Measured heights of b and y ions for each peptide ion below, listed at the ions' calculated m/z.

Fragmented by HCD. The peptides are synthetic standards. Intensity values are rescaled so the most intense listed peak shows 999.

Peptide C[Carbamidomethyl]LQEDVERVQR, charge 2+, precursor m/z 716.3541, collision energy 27
175.119	769	y1
274.122	360	b2
303.178	130	y2
393.733	999	y6²⁺
402.181	250	b3
402.246	210	y3
451.246	500	y7²⁺
531.223	140	b4
558.347	559	y4
579.797	160	y9²⁺
636.339	70	y10²⁺
646.250	470	b5
745.319	100	b6
786.458	649	y6
874.361	180	b7
901.485	110	y7
1030.462	140	b8
1129.531	150	b9
1158.586	60	y9
1257.589	509	b10

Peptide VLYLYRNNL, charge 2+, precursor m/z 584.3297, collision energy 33
132.102	10	y1
213.160	330	b2
376.223	100	b3
516.289	80	y4
679.352	490	y5
792.436	460	y6
922.515	10	b7
955.500	999	y7
1036.557	10	b8
1068.584	120	y8

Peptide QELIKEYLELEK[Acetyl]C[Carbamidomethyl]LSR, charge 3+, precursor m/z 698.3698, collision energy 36
175.119	210	y1
258.108	180	b2
262.151	310	y2
268.136	10	y4²⁺
371.193	150	b3
375.235	200	y3
474.253	10	y7²⁺
484.277	40	b4
535.266	709	y4
612.372	10	b5
705.371	999	y5
741.414	30	b6
805.416	40	y12²⁺
834.414	999	y6
904.477	50	b7
947.498	639	y7
1017.562	10	b8
1076.541	460	y8
1146.604	30	b9
1189.625	140	y9
1352.688	80	y10
1388.731	20	b11
1481.730	70	y11
1609.825	10	y12

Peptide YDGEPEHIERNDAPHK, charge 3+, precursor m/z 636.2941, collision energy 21
147.113	50	y1
279.098	280	b2
336.119	40	b3
419.220	10	y7²⁺
452.262	80	y4
465.162	280	b4
483.741	10	y8²⁺
540.283	10	y9²⁺
608.813	20	y10²⁺
721.860	999	y12²⁺
728.310	100	b12²⁺
763.829	10	b13²⁺
786.382	40	y13²⁺
814.892	599	y14²⁺
872.406	240	y15²⁺
880.885	100	b15²⁺

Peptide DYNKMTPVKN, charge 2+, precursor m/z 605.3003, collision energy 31
133.061	240	y1
261.156	999	y2
279.098	380	b2
393.140	180	b3
425.692	110	b7²⁺
457.277	749	y4
466.255	270	y8²⁺
521.235	130	b4
539.273	180	b9²⁺
547.787	290	y9²⁺
558.325	400	y5
652.276	340	b5
689.365	370	y6
753.324	789	b6
817.460	190	y7
850.376	100	b7
949.445	859	b8
1077.540	140	b9

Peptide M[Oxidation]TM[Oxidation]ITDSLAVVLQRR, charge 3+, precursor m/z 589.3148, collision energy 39
175.119	360	y1
249.090	230	b2
286.685	20	y4²⁺
331.220	20	y2
336.219	30	y5²⁺
385.753	40	y6²⁺
396.126	60	b3
421.272	90	y7²⁺
459.279	40	y3
477.814	70	y8²⁺
521.330	909	y9²⁺
572.363	60	y4
578.844	440	y10²⁺
629.367	999	y11²⁺
671.431	80	y5
685.909	719	y12²⁺
759.427	60	y13²⁺
770.500	50	y6
841.537	60	y7
1041.653	20	y9
1156.680	20	y10
1257.727	20	y11

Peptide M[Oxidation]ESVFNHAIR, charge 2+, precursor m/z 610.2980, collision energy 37
175.119	440	y1
277.085	390	b2
288.203	110	y2
359.240	240	y3
364.117	130	b3
379.209	110	y6²⁺
428.743	50	y7²⁺
472.259	40	y8²⁺
496.299	270	y4
610.254	30	b5
610.342	500	y5
757.410	999	y6
856.479	390	y7
943.511	759	y8
1072.553	170	y9

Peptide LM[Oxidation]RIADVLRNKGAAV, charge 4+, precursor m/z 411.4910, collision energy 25
118.086	129	y1
189.123	59	y2
209.118	24	b3²⁺
265.660	35	b4²⁺
301.178	24	b5²⁺
358.692	47	b6²⁺
408.226	12	b7²⁺
414.756	47	y8²⁺
417.228	35	b3
461.612	176	y13³⁺
464.290	153	y9²⁺
485.614	59	b13³⁺
509.293	71	b14³⁺
510.624	999	y14³⁺
521.804	200	y10²⁺
530.312	12	b4
557.322	165	y11²⁺
663.887	12	b11²⁺
716.376	24	b6
727.917	12	b13²⁺

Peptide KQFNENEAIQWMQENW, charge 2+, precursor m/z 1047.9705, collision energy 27
205.097	220	y1
257.161	50	b2
319.140	569	y2
404.229	80	b3
448.183	200	y3
481.222	20	b8²⁺
518.272	50	b4
537.764	30	b9²⁺
576.241	360	y4
601.794	90	b10²⁺
647.315	110	b5
694.833	240	b11²⁺
707.282	300	y5
760.354	80	b12²⁺
761.358	100	b6
824.383	80	b13²⁺
888.904	200	b14²⁺
890.400	270	b7
893.361	260	y6
945.926	60	b15²⁺
961.437	400	b8
1021.420	220	y7
1074.521	999	b9
1134.504	40	y8
1202.580	649	b10
1205.541	20	y9
1388.659	210	b11
1519.700	90	b12

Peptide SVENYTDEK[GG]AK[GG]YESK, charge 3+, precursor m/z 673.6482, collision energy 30
147.113	130	y1
187.108	999	b2
234.145	549	y2
316.150	150	b3
363.187	220	y3
420.217	40	y6²⁺
430.193	60	b4
526.251	579	y4
541.285	100	y7²⁺
593.257	60	b5
605.807	110	y8²⁺
663.320	210	y9²⁺
713.844	549	y10²⁺
768.389	400	y5
795.376	589	y11²⁺
839.426	539	y6
852.397	450	y12²⁺
916.919	979	y13²⁺
966.453	30	y14²⁺
1081.564	150	y7
1210.606	120	y8
1325.633	150	y9
1426.681	150	y10
1589.744	20	y11

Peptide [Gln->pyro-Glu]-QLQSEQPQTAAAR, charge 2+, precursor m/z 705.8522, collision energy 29
175.119	70	y1
225.123	60	b2
246.156	80	y2
317.193	120	y3
353.182	420	b3
357.698	30	y7²⁺
388.230	70	y4
421.728	20	y8²⁺
440.214	140	b4
489.278	80	y5
569.257	50	b5
714.389	999	y7
842.448	310	y8
971.490	80	y9
1058.522	120	y10